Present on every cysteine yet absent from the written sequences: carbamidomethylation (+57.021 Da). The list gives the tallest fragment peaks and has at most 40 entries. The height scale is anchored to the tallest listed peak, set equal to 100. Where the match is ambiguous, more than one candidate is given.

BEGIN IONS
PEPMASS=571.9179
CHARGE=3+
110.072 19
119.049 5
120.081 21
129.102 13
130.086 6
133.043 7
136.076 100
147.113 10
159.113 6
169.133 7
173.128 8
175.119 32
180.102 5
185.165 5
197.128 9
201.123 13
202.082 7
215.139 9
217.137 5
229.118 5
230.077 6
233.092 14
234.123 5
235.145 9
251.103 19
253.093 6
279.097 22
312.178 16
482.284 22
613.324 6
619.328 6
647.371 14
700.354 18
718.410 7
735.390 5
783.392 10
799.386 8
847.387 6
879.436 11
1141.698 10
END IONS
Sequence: YDLM(ox)NDVM(ox)SMGIHR
Probability: 0.99
Formula: C70H112N20O24S3
Theoretical neutral mass: 1712.7320 Da
Share of listed intensity explained: 59%
Measured neutral mass: 1712.732 Da
Peak annotations: 110.072 -> H immonium | 136.076 -> Y immonium | 175.119 -> y(1) | 201.123 -> int DL-CO | 202.082 -> int ND-CO | 229.118 -> int DL | 230.077 -> int ND | 251.103 -> a(2) | 279.097 -> b(2) | 312.178 -> y(2) | 482.284 -> y(4) | 613.324 -> y(5) | 700.354 -> y(6) | 783.392 -> y(7)-CH4SO | 847.387 -> y(7)

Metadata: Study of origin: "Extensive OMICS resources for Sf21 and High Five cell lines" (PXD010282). The study's record names Spodoptera frugiperda and Trichoplusia ni. Recorded for this sample: strain: Sf21; material: cells; extract: tryptic peptides, high pH reversed-phase prefractionated; method: MaxQuant Andromeda peak list, HCD FTMS. The enzyme used for digestion was trypsin. Where isotope peaks gave a fragment's charge, it was converted to its singly charged m/z.